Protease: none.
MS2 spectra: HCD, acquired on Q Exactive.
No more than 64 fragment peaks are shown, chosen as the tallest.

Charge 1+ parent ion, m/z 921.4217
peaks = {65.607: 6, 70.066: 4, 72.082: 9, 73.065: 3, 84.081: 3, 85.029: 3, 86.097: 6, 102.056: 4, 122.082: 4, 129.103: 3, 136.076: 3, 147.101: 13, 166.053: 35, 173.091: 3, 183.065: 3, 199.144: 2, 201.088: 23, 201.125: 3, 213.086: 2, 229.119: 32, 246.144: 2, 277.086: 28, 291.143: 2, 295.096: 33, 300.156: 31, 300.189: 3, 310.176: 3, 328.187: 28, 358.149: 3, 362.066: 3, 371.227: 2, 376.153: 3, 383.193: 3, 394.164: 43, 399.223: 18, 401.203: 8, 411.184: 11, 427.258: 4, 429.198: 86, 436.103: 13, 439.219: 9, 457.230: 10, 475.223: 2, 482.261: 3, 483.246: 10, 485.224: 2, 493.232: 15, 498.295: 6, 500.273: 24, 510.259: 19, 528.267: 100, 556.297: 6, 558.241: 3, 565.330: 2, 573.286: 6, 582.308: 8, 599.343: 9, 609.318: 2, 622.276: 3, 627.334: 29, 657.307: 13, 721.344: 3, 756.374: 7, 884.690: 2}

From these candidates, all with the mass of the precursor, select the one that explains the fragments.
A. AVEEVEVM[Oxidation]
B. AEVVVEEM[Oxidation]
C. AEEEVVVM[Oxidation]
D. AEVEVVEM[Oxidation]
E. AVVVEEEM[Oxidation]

Answer D: AEVEVVEM[Oxidation].

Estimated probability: 0.99
Labelled peaks: {"y1": 166.053, "y2": 295.096, "y3": 394.164, "y4": 493.232, "y5": 622.276, "y6": 721.344, "b2": 201.088, "b3": 300.156, "b4": 429.198, "b5": 528.267, "b6": 627.334, "b7": 756.374, "y2-H2O": 277.086, "y3-H2O": 376.153, "y4-H2O": 475.223, "b4-H2O": 411.184, "b5-H2O": 510.259, "b6-H2O": 609.318, "a2": 173.091, "a4": 401.203, "a5": 500.273, "a6": 599.343, "int VV": 199.144, "int EV-CO": 201.125, "int EV": 229.119, "int VEV-H2O": 310.176, "int VEV": 328.187, "int VEVV": 427.258, "int EVEV": 457.230, "immonium V": 72.082, "immonium E": 102.056}